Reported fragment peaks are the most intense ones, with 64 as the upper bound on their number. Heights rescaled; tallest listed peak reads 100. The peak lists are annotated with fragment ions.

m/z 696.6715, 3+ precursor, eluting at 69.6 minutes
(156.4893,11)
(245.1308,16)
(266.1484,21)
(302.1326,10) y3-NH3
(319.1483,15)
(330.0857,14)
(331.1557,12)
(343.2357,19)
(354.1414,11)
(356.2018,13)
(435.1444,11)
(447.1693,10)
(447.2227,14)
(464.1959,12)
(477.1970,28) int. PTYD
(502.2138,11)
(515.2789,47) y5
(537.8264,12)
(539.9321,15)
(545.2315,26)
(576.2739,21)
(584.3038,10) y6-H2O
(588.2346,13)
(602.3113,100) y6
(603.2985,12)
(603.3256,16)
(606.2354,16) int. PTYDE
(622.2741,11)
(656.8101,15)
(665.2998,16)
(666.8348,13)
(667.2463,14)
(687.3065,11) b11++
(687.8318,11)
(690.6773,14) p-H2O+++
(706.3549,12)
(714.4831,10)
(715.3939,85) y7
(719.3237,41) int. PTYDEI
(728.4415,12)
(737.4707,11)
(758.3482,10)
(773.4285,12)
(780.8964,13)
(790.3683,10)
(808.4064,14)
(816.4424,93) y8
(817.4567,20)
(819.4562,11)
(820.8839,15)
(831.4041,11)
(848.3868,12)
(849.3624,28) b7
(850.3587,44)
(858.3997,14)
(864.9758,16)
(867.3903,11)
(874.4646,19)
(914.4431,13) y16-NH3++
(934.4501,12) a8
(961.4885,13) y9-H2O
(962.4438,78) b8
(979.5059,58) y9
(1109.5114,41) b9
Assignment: DKPTYDEIFYTLSPVN[Deamidated]GK
Conf.: likely, 70%
Not ruled out: none found
Precursor neutral mass: 2086.993 Da

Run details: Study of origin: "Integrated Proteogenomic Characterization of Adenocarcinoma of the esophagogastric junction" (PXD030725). The sample was taken from Homo sapiens. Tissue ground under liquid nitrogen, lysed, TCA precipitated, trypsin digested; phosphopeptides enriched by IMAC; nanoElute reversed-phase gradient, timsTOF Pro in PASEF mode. Experimental condition: material: esophagogastric junction tissue. The proteins were cleaved with trypsin.